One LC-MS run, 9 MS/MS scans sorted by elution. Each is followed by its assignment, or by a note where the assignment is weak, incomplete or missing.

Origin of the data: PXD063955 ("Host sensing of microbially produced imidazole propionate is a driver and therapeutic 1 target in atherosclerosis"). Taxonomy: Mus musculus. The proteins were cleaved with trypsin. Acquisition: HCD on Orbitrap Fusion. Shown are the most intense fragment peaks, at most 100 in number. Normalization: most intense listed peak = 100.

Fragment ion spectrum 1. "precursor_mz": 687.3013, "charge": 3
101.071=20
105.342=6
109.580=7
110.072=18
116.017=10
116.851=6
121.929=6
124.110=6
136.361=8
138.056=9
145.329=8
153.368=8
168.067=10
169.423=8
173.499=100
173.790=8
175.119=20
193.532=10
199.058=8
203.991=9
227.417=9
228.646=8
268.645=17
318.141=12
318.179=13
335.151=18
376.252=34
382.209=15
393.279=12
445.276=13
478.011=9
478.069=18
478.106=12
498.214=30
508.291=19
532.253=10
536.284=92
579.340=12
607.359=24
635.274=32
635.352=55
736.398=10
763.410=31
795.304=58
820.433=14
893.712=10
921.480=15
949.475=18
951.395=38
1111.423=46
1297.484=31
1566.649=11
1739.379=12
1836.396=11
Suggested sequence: [+304.2071]-AC[+57.0215]VQGEC[+57.0215]GVC[+57.0215]HYC[+57.0215]R
ID confidence: 0.99
Peaks accounted for:
- 175.119: y(1)
- 335.151: y(2)
- 498.214: y(3)
- 635.274: y(4)
- 318.141: y(4) 2+
- 795.304: y(5)
- 951.395: y(7)
- 1111.423: y(8)
- 1297.484: y(10)
- 376.252: b(1)
- 536.284: b(2)
- 635.352: b(3)
- 763.410: b(4)
- 820.433: b(5)
- 949.475: b(6)
- 508.291: a(2)
- 607.359: a(3)
- 921.480: a(6)
- 101.071: immonium Q
- 110.072: immonium H

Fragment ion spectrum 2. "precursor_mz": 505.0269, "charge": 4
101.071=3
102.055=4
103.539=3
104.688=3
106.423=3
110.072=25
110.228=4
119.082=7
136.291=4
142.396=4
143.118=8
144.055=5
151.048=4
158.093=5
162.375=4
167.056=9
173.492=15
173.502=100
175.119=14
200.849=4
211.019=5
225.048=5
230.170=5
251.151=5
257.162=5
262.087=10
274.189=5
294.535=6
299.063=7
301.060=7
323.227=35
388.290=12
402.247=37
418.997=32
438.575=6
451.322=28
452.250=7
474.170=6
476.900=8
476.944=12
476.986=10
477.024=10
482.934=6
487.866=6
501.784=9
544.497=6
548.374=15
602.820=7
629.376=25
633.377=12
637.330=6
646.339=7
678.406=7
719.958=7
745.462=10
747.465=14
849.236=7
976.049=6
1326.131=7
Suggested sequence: [+304.2071]-SSLHSSVMASPGGLGAVR
ID confidence: 0.90
Peaks accounted for:
- 175.119: y(1)
- 274.189: y(2)
- 402.247: y(4)
- 629.376: y(7)
- 452.250: b(6) 2+
- 501.784: b(7) 2+
- 602.820: b(9) 2+
- 646.339: b(10) 2+
- 158.093: y(1)-NH3
- 257.162: y(2)-NH3
- 637.330: b(10)-H2O 2+
- 110.072: immonium H

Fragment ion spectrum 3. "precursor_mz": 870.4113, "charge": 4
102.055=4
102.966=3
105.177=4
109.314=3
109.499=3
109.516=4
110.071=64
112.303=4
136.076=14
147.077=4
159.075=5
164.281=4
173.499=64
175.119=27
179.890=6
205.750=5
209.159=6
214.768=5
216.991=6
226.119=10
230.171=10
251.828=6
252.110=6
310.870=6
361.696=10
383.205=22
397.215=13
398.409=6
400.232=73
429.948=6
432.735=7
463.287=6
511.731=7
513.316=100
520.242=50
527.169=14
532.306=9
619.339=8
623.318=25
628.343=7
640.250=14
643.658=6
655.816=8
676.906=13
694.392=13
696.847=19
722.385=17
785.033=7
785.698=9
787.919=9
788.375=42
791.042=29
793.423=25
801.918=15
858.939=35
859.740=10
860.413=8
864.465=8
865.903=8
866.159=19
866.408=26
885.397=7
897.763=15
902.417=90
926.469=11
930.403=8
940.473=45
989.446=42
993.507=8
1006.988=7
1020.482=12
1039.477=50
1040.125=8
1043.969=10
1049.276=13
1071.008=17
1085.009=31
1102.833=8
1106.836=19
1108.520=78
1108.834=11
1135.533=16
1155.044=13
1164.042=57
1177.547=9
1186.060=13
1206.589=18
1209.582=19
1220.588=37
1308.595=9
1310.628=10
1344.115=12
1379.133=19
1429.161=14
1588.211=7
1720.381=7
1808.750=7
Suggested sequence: [+304.2071]-GTC[+57.0215]VAAEDQRPINYC[+57.0215]ETGLHNC[+57.0215]DIPQR
ID confidence: 0.99
Peaks accounted for:
- 175.119: y(1)
- 400.232: y(3)
- 513.316: y(4)
- 628.343: y(5)
- 788.375: y(6)
- 902.417: y(7)
- 1039.477: y(8)
- 520.242: y(8) 2+
- 1209.582: y(10)
- 1310.628: y(11)
- 655.816: y(11) 2+
- 1043.969: y(17) 2+
- 1186.060: y(19) 2+
- 791.042: y(19) 3+
- 1379.133: y(23) 2+
- 463.287: b(2)
- 623.318: b(3)
- 722.385: b(4)
- 793.423: b(5)
- 864.465: b(6)
- 993.507: b(7)
- 1108.520: b(8)
- 696.847: b(10) 2+
- 801.918: b(12) 2+
- 858.939: b(13) 2+
- 940.473: b(14) 2+
- 1020.482: b(15) 2+
- 1085.009: b(16) 2+
- 1135.533: b(17) 2+
- 1164.042: b(18) 2+
- 1220.588: b(19) 2+
- 859.740: b(20) 3+
- 897.763: b(21) 3+
- 989.446: b(23) 3+
- 383.205: y(3)-NH3
- 885.397: y(7)-NH3
- 511.731: y(8)-NH3 2+
- 930.403: y(15)-NH3 2+
- 1177.547: y(19)-NH3 2+
- 1155.044: b(18)-H2O 2+
- 694.392: a(4)
- 865.903: p-H2O 4+
- 866.159: p-NH3 4+
- 159.075: internal TG
- 226.119: internal PQ
- 252.110: internal HN
- 527.169: internal HNC[+57.0215]D
- 102.055: immonium E
- 110.071: immonium H
- 136.076: immonium Y
- 866.408: p-NH3 4+ iso1

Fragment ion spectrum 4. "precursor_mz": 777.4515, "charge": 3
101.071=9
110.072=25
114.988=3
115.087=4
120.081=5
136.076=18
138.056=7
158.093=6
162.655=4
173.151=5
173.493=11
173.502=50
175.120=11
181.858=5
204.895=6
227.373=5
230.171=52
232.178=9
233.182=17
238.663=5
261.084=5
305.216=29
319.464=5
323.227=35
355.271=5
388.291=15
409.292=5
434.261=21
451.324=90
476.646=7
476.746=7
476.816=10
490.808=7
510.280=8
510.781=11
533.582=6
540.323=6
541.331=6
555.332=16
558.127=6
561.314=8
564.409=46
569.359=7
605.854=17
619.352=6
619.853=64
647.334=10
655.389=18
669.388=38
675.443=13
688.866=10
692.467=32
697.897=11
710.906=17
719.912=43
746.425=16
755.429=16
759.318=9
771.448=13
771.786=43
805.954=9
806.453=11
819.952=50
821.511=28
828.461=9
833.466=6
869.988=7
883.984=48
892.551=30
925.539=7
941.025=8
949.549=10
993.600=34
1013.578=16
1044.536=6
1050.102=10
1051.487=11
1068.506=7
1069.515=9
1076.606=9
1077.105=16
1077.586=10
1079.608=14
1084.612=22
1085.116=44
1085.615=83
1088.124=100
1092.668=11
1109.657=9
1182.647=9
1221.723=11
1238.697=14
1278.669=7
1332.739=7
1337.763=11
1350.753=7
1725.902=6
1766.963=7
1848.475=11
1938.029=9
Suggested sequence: [+304.2071]-ENK[+304.2071]EEVTAEQLK[+304.2071]
ID confidence: 0.99
Peaks accounted for:
- 451.324: y(1)
- 564.409: y(2)
- 692.467: y(3)
- 821.511: y(4)
- 892.551: y(5)
- 993.600: y(6)
- 1092.668: y(7)
- 1221.723: y(8)
- 1350.753: y(9)
- 434.261: b(1)
- 490.808: b(3) 2+
- 1109.657: b(4)
- 555.332: b(4) 2+
- 1238.697: b(5)
- 619.853: b(5) 2+
- 1337.763: b(6)
- 669.388: b(6) 2+
- 719.912: b(7) 2+
- 755.429: b(8) 2+
- 819.952: b(9) 2+
- 1766.963: b(10)
- 883.984: b(10) 2+
- 675.443: y(3)-NH3
- 1332.739: y(9)-H2O
- 710.906: b(7)-H2O 2+
- 746.425: b(8)-H2O 2+
- 771.448: p-H2O 3+
- 771.786: p-NH3 3+
- 101.071: immonium Q
- 305.216: intact tag

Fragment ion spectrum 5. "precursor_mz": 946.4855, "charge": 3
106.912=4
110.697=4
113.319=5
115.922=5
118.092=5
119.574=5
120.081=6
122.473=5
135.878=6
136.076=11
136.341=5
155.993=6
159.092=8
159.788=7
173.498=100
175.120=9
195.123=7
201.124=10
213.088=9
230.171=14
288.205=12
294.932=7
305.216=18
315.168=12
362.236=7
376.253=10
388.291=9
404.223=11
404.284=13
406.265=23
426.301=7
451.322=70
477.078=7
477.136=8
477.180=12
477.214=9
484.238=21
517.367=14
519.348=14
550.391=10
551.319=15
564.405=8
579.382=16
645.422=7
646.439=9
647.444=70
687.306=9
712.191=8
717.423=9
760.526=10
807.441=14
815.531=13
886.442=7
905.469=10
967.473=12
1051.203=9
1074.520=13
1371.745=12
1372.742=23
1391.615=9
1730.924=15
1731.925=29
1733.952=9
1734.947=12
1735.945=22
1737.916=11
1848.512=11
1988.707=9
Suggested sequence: [+304.2071]-M[+15.9949]VQQC[+57.0215]C[+57.0215]TYVEEITDLPVK[+304.2071]
ID confidence: 0.90
Peaks accounted for:
- 451.322: y(1)
- 550.391: y(2)
- 647.444: y(3)
- 760.526: y(4)
- 551.319: b(2)
- 807.441: b(4)
- 967.473: b(5)
- 1391.615: b(8)
- 136.076: immonium Y
- 305.216: intact tag

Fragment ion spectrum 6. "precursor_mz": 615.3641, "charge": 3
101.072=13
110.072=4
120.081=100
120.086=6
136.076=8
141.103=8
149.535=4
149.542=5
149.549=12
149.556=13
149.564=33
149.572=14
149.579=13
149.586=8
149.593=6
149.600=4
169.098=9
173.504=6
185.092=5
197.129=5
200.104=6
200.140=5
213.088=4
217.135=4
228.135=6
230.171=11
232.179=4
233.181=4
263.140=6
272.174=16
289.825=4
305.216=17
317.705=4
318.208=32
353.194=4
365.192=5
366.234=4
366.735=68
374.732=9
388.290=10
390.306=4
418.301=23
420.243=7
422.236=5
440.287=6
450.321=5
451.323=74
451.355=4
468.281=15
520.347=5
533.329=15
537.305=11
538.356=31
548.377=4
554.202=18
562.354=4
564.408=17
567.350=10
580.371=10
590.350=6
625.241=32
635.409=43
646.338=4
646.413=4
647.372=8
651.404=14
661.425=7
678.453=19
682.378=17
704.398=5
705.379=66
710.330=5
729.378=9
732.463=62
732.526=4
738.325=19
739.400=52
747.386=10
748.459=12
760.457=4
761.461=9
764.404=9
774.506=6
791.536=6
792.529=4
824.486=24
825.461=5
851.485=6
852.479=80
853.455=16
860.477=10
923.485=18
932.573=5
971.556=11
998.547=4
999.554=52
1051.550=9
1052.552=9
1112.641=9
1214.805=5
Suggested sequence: [+304.2071]-YVDGLFLPPSK[+304.2071]
ID confidence: 0.99
Peaks accounted for:
- 451.323: y(1)
- 538.356: y(2)
- 635.409: y(3)
- 318.208: y(3) 2+
- 732.463: y(4)
- 366.735: y(4) 2+
- 468.281: b(1)
- 567.350: b(2)
- 682.378: b(3)
- 739.400: b(4)
- 852.479: b(5)
- 999.554: b(6)
- 1112.641: b(7)
- 520.347: y(2)-H2O
- 440.287: a(1)
- 824.486: a(5)
- 971.556: a(6)
- 185.092: internal PS
- 120.081: immonium F
- 136.076: immonium Y
- 305.216: intact tag

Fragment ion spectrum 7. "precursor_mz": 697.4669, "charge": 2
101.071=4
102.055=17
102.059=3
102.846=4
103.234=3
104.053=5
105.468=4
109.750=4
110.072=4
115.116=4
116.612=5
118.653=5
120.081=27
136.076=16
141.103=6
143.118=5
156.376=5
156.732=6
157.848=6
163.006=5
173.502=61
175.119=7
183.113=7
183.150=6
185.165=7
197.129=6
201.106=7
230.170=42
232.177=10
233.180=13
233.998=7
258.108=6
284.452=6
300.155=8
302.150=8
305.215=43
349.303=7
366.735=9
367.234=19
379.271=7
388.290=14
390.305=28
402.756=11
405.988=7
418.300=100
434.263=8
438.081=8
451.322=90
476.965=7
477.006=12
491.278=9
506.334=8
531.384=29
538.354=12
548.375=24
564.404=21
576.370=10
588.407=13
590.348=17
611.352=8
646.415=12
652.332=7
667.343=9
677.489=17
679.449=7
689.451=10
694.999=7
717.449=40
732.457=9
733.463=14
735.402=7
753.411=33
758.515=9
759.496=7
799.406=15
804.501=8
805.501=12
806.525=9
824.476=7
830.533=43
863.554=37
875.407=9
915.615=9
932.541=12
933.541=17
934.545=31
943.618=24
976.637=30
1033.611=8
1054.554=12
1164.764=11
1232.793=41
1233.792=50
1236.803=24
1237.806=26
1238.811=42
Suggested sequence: [+304.2071]-IIGELLK[+304.2071]
ID confidence: 0.65
Other candidates: [+304.2071]-LLGELLK[+304.2071] (prob. 0.35)
These differ only by I and L, which have the same mass.
Peaks accounted for, taking the likeliest candidate:
- 451.322: y(1)
- 564.404: y(2)
- 677.489: y(3)
- 863.554: y(5)
- 976.637: y(6)
- 418.300: b(1)
- 531.384: b(2)
- 588.407: b(3)
- 717.449: b(4)
- 830.533: b(5)
- 943.618: b(6)
- 390.305: a(1)
- 689.451: a(4)
- 300.155: internal IGE
- 102.055: immonium E
- 305.215: intact tag

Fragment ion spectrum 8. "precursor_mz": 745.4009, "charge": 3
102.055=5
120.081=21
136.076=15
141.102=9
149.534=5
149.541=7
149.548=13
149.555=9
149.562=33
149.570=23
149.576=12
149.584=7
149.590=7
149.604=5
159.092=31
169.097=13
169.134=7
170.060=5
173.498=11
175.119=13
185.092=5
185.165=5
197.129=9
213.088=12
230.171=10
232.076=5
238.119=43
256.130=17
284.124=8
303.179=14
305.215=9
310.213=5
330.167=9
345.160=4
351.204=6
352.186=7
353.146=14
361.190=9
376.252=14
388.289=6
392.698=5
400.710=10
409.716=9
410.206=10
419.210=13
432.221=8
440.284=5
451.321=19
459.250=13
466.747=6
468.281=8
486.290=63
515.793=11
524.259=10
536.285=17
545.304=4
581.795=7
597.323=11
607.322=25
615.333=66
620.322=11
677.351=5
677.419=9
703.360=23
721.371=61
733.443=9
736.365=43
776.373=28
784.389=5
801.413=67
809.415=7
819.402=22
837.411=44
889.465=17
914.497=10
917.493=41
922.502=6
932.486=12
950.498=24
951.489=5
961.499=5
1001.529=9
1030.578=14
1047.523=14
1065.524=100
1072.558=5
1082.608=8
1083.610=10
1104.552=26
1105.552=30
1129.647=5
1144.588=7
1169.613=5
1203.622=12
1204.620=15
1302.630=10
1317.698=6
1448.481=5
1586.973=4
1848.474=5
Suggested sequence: [+304.2071]-GEETPVIVGSALC[+57.0215]ALEQR via the M+1 peak
ID confidence: 0.90
Peaks accounted for:
- 175.119: y(1)
- 303.179: y(2)
- 432.221: y(3)
- 545.304: y(4)
- 776.373: y(6)
- 889.465: y(7)
- 1047.523: y(9)
- 1104.552: y(10)
- 1203.622: y(11)
- 620.322: b(3)
- 721.371: b(4)
- 917.493: b(6)
- 1030.578: b(7)
- 1129.647: b(8)
- 703.360: b(4)-H2O
- 102.055: immonium E
- 305.215: intact tag
- 1105.552: y(10) iso1
- 1204.620: y(11) iso1

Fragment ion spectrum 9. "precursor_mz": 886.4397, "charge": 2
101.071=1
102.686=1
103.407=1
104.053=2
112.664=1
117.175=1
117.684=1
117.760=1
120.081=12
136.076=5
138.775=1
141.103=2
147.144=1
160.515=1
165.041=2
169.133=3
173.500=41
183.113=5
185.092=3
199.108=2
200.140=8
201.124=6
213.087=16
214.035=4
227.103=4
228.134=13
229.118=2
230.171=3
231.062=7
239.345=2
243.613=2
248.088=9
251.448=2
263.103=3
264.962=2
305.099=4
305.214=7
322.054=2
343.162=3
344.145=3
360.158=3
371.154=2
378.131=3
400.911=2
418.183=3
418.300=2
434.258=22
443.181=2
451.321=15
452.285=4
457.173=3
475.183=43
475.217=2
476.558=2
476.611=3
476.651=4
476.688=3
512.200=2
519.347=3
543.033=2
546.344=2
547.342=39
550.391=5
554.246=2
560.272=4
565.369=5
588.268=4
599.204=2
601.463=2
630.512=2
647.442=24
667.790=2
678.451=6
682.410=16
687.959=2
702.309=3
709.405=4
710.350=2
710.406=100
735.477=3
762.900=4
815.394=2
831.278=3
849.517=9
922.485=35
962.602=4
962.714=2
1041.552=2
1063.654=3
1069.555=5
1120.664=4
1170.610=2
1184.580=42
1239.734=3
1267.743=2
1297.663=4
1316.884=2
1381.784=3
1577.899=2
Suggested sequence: [+304.2071]-ELYPDFDLNLND
ID confidence: 0.99
Peaks accounted for:
- 248.088: y(2)
- 475.217: y(4)
- 434.258: b(1)
- 547.342: b(2)
- 710.406: b(3)
- 922.485: b(5)
- 1069.555: b(6)
- 1184.580: b(7)
- 1297.663: b(8)
- 231.062: y(2)-NH3
- 343.162: y(3)-H2O
- 344.145: y(3)-NH3
- 519.347: a(2)
- 682.410: a(3)
- 185.092: internal PD-CO
- 200.140: internal LN-CO
- 201.124: internal DL-CO
- 213.087: internal PD
- 228.134: internal LN
- 229.118: internal DL
- 263.103: internal DF
- 360.158: internal PDF
- 378.131: internal DFD
- 475.183: internal PDFD
- 588.268: internal PDFDL
- 702.309: internal PDFDLN
- 120.081: immonium F
- 136.076: immonium Y
- 305.214: intact tag